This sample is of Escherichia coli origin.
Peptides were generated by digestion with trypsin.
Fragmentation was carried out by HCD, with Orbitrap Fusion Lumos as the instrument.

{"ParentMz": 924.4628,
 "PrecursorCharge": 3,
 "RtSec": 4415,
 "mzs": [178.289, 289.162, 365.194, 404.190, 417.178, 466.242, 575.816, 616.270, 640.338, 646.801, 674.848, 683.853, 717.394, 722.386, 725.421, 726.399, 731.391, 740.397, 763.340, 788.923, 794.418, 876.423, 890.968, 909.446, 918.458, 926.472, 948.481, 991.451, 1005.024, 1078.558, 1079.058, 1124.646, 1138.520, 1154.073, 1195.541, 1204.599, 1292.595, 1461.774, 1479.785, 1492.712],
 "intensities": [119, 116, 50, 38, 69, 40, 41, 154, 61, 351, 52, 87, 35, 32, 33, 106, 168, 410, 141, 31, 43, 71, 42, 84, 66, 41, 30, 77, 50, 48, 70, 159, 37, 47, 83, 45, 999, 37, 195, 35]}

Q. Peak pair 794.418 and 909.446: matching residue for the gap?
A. gap=115.028; residue=aspartate (D); residue mass=115.027

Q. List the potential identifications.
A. GLGHTGGTLDKLESIPGFDIFPDDNR [almost certain]

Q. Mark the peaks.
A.
* 289.162 = y2
* 365.194 = b4
* 404.190 = y3
* 417.178 = internal PGFD
* 466.242 = b5
* 575.816 = b12++
* 616.270 = y5
* 640.338 = b13++
* 646.801 = y11++
* 674.848 = b14-H2O++
* 683.853 = b14++
* 731.391 = b15-H2O++
* 740.397 = b15++
* 763.340 = y6
* 788.923 = b16++
* 794.418 = b9
* 876.423 = y7
* 890.968 = b18++
* 909.446 = b10
* 918.458 = p-H2O+++
* 948.481 = b19++
* 991.451 = y8
* 1005.024 = b20++
* 1078.558 = b21++
* 1079.058 = b21++ M+1
* 1138.520 = y9
* 1195.541 = y10
* 1292.595 = y11
* 1461.774 = b15-H2O
* 1479.785 = b15
* 1492.712 = y13

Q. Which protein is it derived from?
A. Thymidine phosphorylase (deoA, Q8XB35), residues 116 to 141.

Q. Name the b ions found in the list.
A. b4, b5, b9, b10, b12, b13, b14, b15, b16, b18, b19, b20 and b21.

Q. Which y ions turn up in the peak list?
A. y2, y3, y5, y6, y7, y8, y9, y10, y11 and y13.

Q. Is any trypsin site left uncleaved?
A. 1, after K11.